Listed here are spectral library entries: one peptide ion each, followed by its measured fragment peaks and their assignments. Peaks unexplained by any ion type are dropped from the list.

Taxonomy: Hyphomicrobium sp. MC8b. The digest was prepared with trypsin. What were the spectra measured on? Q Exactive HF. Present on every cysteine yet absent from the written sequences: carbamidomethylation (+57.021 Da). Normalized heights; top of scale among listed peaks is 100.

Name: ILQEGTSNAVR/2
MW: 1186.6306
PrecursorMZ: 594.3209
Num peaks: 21
84.045 15 imm(E-H2O)
86.097 100 imm(L/I)
101.071 23 imm(Q)
112.087 4 imm(R-NH3)
158.092 4 y1-NH3
175.119 32 y1
186.088 13 internal-NA
199.180 34 a2
227.176 5 b2
242.148 5 internal-LQ
274.188 5 y2
459.267 3 y4
472.232 11 y9-H2O 2+
546.299 14 y5
647.344 6 y6
686.355 4 y7-H2O
704.365 44 y7
815.396 6 y8-H2O
833.412 34 y8
944.435 12 y9-NH3
961.471 27 y9
Conf.: 99%

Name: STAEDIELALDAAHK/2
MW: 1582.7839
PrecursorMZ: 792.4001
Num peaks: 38
110.071 55 imm(H)
129.102 38 y1-H2O
130.086 8 y1-NH3
143.082 32 internal-AA
147.113 10 y1
155.082 8 internal-TA-H2O
161.092 33 a2
171.076 98 b2-H2O
173.092 25 internal-TA
189.087 34 b2
201.087 47 internal-AE
209.103 8 internal-AH
242.113 100 b3-H2O
245.077 20 internal-ED
260.123 8 b3
266.161 52 y2-H2O
284.171 80 y2
316.114 77 internal-AED
340.149 7 internal-EDI-H2O
355.209 28 y3
358.160 11 internal-EDI
389.165 8 b4
417.163 7 internal-TAED
426.246 68 y4
429.198 9 internal-AEDI
486.183 12 b5-H2O
504.193 33 b5
541.277 37 y5
654.356 50 y6
707.380 9 y7-H2O
725.394 75 y7
838.483 67 y8
949.507 23 y9-H2O
967.526 95 y9
1080.598 45 y10
1177.622 8 y11-H2O
1195.625 45 y11
1324.686 19 y12
Conf.: 99%

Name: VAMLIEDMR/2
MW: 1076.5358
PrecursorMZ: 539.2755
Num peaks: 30
84.045 7 imm(E-H2O)
86.097 50 imm(L/I)
102.055 8 imm(E)
104.053 61 imm(M)
112.087 3 imm(R-NH3)
143.118 43 a2
158.092 9 y1-NH3
171.113 45 b2
175.090 7 internal-AM-CO
175.119 26 y1
199.180 7 internal-LI-CO
203.084 6 internal-AM
217.137 26 internal-ML-CO
219.081 2 internal-DM-CO
227.174 3 internal-LI
243.134 2 internal-IE
245.077 2 internal-ED
245.131 13 internal-ML
247.075 2 internal-DM
289.133 7 y2-NH3
302.153 14 b3
306.159 100 y2
316.169 3 internal-AML
358.160 7 internal-IED
421.186 12 y3
550.227 16 y4
663.313 42 y5
776.395 33 y6
907.436 22 y7
978.480 10 y8
Conf.: 99%